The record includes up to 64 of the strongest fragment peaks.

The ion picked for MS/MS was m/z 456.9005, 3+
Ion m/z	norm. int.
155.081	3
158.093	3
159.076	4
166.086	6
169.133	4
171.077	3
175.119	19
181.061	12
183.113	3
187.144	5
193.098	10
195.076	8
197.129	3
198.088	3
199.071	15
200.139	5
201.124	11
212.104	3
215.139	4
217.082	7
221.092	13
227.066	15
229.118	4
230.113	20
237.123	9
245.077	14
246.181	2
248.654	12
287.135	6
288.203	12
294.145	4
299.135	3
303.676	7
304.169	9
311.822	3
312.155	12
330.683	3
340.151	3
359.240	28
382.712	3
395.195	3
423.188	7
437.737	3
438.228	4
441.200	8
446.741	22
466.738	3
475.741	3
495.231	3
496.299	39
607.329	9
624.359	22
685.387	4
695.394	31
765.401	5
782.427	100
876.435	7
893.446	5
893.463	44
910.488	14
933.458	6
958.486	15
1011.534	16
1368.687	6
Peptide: EDITQSAQHALR - 99%
Chemical formula: C56H93N19O21; Monoisotopic mass: 1367.6793 Da; Backbone bonds with an ion: 10 of 11; Observed mass: 1367.680 Da; Order not fixed by the main ion series: E1-D2
Fragment matches: y1-NH3 = 158.093, internal SA = 159.076, y1 = 175.119, internal IT-CO = 187.144, internal IT-H2O = 197.129, internal DI-CO = 201.124, internal TQ-H2O = 212.104, internal IT = 215.139, a2 = 217.082, b2-H2O = 227.066, internal DI = 229.118, internal TQ = 230.113, b2 = 245.077, y4++ = 248.654, internal QSA = 287.135, y2 = 288.203, y5-NH3++ = 304.169, b3-H2O = 340.151, y3 = 359.240, y7-H2O++ = 382.712, b4-H2O = 441.200, y8-H2O++ = 446.741, y4 = 496.299, y5-NH3 = 607.329, y5 = 624.359, y6 = 695.394, y7-NH3 = 765.401, y7 = 782.427, y8-NH3 = 893.463, y8 = 910.488, y9 = 1011.534, precursor = 1368.687

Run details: Sample origin: Homo sapiens. The sample: material: cells; extract: streptavidin pull-down of biotinylated proteins. Digestion protease: trypsin. MS used: Q Exactive HF. Processing: isotope clusters collapsed and converted to charge 1; other peaks left as measured.